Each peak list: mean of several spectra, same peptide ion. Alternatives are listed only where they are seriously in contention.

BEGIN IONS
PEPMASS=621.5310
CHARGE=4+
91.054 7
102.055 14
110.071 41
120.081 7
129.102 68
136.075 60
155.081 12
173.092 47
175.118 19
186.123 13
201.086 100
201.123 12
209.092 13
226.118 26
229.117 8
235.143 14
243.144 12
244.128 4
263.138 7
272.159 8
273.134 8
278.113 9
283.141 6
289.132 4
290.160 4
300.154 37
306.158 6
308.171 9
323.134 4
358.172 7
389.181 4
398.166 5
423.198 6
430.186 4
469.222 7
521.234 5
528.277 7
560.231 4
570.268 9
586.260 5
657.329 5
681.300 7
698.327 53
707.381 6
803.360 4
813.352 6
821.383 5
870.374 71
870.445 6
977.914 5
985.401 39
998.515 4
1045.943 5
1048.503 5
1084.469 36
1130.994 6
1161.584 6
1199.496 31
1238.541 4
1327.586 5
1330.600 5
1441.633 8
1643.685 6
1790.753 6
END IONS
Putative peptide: VDGLHYFSDNK[Label:13C(6)15N(2)]DVDGDQTYMR [0.99]
Theoretical neutral mass: 2482.0951 Da; Share of listed intensity explained: 43%; Species: Escherichia coli; Stretches of unproven order: V1-K11
Assignments: 110.07 -> imm H; 120.08 -> imm F; 136.08 -> imm Y; 175.12 -> y1; 244.13 -> a3; 289.13 -> y2-NH3; 306.16 -> y2; 308.17 -> internal GLH; 398.17 -> internal YFS; 423.20 -> internal DGLH; 469.22 -> y3; 570.27 -> y4; 681.30 -> y5-NH3; 698.33 -> y5; 813.35 -> y6; 870.37 -> y7; 985.40 -> y8; 1084.47 -> y9; 1199.50 -> y10

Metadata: The sample under study is from Escherichia coli. Peptide fragmentation: HCD.